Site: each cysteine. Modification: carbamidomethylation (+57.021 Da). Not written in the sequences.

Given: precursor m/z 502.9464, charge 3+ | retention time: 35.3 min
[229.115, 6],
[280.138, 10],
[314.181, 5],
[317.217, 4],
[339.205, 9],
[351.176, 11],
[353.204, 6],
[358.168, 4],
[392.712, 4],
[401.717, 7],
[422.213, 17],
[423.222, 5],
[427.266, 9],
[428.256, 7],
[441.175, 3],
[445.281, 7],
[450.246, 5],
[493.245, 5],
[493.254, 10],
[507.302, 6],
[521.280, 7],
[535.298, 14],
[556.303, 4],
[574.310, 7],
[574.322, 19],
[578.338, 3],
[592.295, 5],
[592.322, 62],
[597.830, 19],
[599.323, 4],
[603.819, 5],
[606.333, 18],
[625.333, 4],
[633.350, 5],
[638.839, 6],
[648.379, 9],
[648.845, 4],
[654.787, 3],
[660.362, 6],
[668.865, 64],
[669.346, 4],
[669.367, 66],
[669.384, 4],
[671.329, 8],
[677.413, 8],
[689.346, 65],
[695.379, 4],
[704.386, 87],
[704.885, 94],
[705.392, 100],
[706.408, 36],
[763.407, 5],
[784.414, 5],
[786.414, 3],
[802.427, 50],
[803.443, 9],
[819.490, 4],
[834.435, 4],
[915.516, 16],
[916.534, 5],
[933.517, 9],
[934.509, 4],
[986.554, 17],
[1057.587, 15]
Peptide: VAAAHAAILDEQGKL
Certainty: confident, 99%
Modifications: none | Formula: C66H111N19O21 | Precursor mass error: -1.9 ppm | Matched intensity: 79% | Protein's organism: Candidatus Lokiarchaeum
Fragment ions:
705.392	b8
704.885	y14++ iso1
704.386	y14++
669.367	y13++ iso1
689.346	y6
668.865	y13++
592.322	b7
802.427	y7
574.322	y5
597.830	y11++
986.554	y9
915.516	y8
1057.587	y10
351.176	internal AAAH
280.138	internal AAH
933.517	b10
427.266	y4-H2O
677.413	a8
671.329	y6-H2O
521.280	b6
445.281	y4
401.717	y7++
574.310	b7-H2O
428.256	y4-NH3
660.362	y13-NH3++
353.204	b8++
784.414	y7-H2O
450.246	b5
633.350	y12++
314.181	internal QGK
317.217	y3
392.712	y7-H2O++
695.379	y14-H2O++
556.303	y5-H2O

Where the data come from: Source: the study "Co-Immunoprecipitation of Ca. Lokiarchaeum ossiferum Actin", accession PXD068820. The origin of the sample is Candidatus Lokiarchaeum ossiferum. The sample was digested using trypsin. Instrument | timsTOF HT.